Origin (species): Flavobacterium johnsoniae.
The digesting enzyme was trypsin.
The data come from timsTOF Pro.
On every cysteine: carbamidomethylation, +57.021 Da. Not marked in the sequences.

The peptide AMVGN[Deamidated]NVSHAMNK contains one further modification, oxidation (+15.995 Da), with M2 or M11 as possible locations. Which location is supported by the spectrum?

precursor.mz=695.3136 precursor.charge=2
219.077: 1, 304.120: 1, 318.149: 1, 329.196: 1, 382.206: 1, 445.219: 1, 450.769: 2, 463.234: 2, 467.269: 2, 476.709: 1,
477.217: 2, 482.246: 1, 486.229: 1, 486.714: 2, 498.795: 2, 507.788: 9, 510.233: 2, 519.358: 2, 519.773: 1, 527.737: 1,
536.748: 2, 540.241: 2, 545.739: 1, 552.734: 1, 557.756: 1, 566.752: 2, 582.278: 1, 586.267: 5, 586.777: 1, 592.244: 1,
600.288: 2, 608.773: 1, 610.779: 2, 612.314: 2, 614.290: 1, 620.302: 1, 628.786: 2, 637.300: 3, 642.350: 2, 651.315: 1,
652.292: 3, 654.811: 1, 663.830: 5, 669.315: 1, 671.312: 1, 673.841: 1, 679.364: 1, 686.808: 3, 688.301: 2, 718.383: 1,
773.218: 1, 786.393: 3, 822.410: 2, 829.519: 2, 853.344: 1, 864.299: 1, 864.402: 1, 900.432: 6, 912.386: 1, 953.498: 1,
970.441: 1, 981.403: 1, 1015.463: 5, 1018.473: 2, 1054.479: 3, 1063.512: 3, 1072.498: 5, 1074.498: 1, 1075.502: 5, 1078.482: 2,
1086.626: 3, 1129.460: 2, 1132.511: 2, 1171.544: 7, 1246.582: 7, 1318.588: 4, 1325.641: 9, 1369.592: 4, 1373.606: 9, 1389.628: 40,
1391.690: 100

When tested against y8 at 900.432, y10 at 1072.498 and y11 at 1171.544, the placement at M2 holds and the placement at M11 does not. M2 carries the modification: AM[Oxidation]VGN[Deamidated]NVSHAMNK.

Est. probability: 0.98
Peak assignments:
| m/z | ion |
|---|---|
| 1389.628 | parent |
| 1171.544 | y11 |
| 900.432 | y8 |
| 1072.498 | y10 |
| 1015.463 | y9 |
| 1318.588 | y12 |
| 786.393 | y7 |
| 1054.479 | y10-H2O |
| 686.808 | parent-NH3++ |
| 463.234 | y4 |
| 536.748 | y10++ |
| 600.288 | y5 |
| 1129.460 | b11 |
| 540.241 | b6-CH4SO |
| 669.315 | y6-H2O |
| 318.149 | b3 |
| 219.077 | b2 |
| 527.737 | y10-H2O++ |
| 981.403 | b10-NH3 |